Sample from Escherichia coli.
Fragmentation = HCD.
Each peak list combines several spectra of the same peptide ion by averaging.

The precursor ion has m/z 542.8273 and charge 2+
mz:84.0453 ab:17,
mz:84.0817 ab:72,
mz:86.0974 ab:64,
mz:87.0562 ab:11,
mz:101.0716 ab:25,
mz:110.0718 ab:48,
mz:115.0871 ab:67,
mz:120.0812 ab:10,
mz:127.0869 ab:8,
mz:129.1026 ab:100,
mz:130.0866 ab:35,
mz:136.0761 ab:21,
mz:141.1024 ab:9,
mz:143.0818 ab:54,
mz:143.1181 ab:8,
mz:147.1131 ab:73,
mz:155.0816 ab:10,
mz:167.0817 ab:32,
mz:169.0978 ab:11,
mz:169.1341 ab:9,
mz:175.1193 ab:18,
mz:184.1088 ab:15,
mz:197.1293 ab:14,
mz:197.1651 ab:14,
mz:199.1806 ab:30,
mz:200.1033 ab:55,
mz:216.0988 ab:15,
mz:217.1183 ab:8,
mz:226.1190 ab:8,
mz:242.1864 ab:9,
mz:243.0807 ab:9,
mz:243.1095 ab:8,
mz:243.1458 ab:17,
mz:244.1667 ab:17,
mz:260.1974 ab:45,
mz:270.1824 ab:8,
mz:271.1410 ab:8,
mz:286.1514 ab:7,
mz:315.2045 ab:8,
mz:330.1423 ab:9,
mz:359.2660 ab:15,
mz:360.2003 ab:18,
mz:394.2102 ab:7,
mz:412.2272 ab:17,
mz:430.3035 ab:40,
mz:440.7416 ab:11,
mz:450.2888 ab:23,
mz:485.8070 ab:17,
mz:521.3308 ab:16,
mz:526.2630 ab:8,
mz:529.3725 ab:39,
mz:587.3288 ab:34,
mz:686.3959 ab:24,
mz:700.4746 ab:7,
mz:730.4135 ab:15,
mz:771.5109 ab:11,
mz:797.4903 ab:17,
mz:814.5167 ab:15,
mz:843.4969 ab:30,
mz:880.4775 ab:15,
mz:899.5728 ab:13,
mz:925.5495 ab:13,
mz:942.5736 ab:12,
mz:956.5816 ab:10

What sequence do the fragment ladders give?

For precursor m/z 542.8273 and charge 2+: neutral mass 1083.640 Da.

y series (read from the C-terminus; start 19.018, water plus a proton):
y1 147.1131: +128.0953 = K
y2 260.1974: +113.0843 = L/I
y3 359.2660: +99.0686 = V
y4 430.3035: +71.0375 = A
y5 529.3725: +99.0690 = V
y6 700.4746: +171.1021 = K(+43.01)
y7 814.5167: +114.0421 = N
y(n) 942.5736: +128.0569 = a mass that would fit Q, or A + G
Remainder from the last y ion to MH+: 142.07 = a mass that would fit A + A

b series, N-terminal end first, starting from the mass of a proton (1.007):
b2 143.0818: +142.0745 = a mass that would fit A + A
b3 200.1033: +57.0215 = G
b4 271.1410: +71.0377 = A

What the steps support is <142.0745>GANK(carb)VAVLK; they leave the rest open. Any L could be I.

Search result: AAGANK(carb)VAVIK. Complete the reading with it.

Gap 142.0745 -> AA (142.074)
Calculated mass 1083.640 Da; observed 1083.640 Da.

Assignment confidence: near certain
Labelled peaks:
  84.0817 imm K-17
  86.0974 imm L/I
  87.0562 imm N
  115.0871 a2
  129.1026 y1-18
  130.0866 y1-17
  143.0818 b2
  147.1131 y1
  200.1033 b3
  242.1864 y2-18
  243.1095 GAN internal
  243.1458 a4
  260.1974 y2
  270.1824 VAV internal
  271.1410 b4
  359.2660 y3
  430.3035 y4
  529.3725 y5
  700.4746 y6
  797.4903 y7-17
  814.5167 y7
  925.5495 y9-17
  942.5736 y9